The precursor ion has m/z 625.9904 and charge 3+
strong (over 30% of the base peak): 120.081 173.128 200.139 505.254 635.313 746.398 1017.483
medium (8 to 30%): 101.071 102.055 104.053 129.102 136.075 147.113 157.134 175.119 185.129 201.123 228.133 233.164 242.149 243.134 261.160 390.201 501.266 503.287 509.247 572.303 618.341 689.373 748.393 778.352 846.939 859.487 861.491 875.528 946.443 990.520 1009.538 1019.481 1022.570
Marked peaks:
y7 746.40
y4 505.25
Imm-F 120.08
b9 1017.48
y5 618.34
internal AI-CO 157.13
a2 201.12
b6 778.35
y8 859.49
b8 946.44
y6 689.37
Imm-M 104.05
internal AIG 242.15
b9++ 509.25
y1 175.12
internal AI 185.13
Possible peptides: {"IDRFDMPAAIGALGLC[Carbamidomethyl]R": "almost certain"}
Mods: carbamidomethylation on C16
Calculated monoisotopic mass: 1874.9495 Da
Precursor mass error: -0.1 ppm
Intensity explained: 51%
Observed mass: 1874.949 Da
Apparently also in the isolation window: FLELLPYAER (2+, m/z 625.84): b2 261.16, b3 390.20, b4 503.29, y5 635.31, y8 990.52

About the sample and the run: Digestion of the proteins employed trypsin. The fragmentation method was HCD, and the measurements were made on Orbitrap Exploris 480.